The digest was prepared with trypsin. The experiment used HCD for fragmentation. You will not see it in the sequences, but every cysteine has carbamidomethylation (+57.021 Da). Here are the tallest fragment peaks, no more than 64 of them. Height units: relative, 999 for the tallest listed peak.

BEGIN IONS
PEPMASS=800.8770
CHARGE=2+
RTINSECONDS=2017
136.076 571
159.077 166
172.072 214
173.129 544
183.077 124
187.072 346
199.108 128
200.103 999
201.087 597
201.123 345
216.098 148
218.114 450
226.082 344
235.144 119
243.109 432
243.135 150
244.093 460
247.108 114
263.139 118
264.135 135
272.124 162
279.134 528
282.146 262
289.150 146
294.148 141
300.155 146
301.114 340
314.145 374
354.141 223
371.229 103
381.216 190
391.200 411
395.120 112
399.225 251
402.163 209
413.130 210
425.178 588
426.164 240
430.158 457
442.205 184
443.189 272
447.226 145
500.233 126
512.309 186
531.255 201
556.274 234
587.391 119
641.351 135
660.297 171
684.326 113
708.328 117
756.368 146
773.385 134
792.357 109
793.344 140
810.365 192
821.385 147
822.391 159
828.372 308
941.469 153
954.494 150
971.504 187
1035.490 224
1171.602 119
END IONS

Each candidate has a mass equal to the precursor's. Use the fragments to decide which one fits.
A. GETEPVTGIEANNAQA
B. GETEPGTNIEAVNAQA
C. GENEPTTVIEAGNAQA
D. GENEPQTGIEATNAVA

Option: C; peptide: GENEPTTVIEAGNAQA. Matched b and y ions by option: 3 for A, 3 for B, 11 for C and 4 for D.

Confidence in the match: 99%
Fragment matches: 218.114 = y2; 289.150 = y3; 531.255 = y6; 660.297 = y7; 773.385 = y8; 1171.602 = y12; 187.072 = b2; 301.114 = b3; 430.158 = b4; 828.372 = b8; 941.469 = b9; 200.103 = y2-H2O; 201.087 = y2-NH3; 272.124 = y3-NH3; 443.189 = y5-NH3; 413.130 = b4-NH3; 810.365 = b8-H2O; 159.077 = a2; 402.163 = a4; 792.357 = p-NH3 2+; 243.109 = internal AGN; 282.146 = internal PTT-H2O; 300.155 = internal PTT; 314.145 = internal NAQ; 399.225 = internal PTTV; 512.309 = internal PTTVI; 641.351 = internal PTTVIE